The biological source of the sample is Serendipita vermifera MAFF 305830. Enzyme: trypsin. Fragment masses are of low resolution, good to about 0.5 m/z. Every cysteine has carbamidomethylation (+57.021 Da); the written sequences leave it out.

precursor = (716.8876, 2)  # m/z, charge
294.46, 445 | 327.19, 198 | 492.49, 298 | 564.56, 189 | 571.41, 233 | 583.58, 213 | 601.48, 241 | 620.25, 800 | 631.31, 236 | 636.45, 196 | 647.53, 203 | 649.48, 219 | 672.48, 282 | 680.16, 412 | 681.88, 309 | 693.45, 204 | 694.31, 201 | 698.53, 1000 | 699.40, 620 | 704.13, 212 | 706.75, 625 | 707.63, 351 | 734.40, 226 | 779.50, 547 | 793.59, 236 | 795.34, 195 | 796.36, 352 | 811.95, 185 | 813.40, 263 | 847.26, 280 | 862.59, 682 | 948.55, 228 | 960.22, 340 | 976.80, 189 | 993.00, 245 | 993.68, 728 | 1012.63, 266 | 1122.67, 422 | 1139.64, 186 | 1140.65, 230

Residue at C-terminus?
That is lysine (K).

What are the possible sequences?
IVNIMQNPTQFK [0.99]

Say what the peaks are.
620.25 is y(5); 993.68 is y(8); 862.59 is y(7); 294.46 is y(2); 813.40 is b(7); 571.41 is b(5); 734.40 is y(6); 327.19 is b(3); 795.34 is b(7)-H2O; 1139.64 is b(10)

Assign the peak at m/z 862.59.
That's y(7) at m/z 862.59, in other words the last 7 residues (QNPTQFK), charge 1+.

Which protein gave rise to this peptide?
40S ribosomal protein S18 (M408DRAFT_328230, A0A0C2XP24), residues 70 to 81.

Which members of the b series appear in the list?
b3, b5, b7 and b10.

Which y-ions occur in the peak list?
y2, y5, y6, y7 and y8.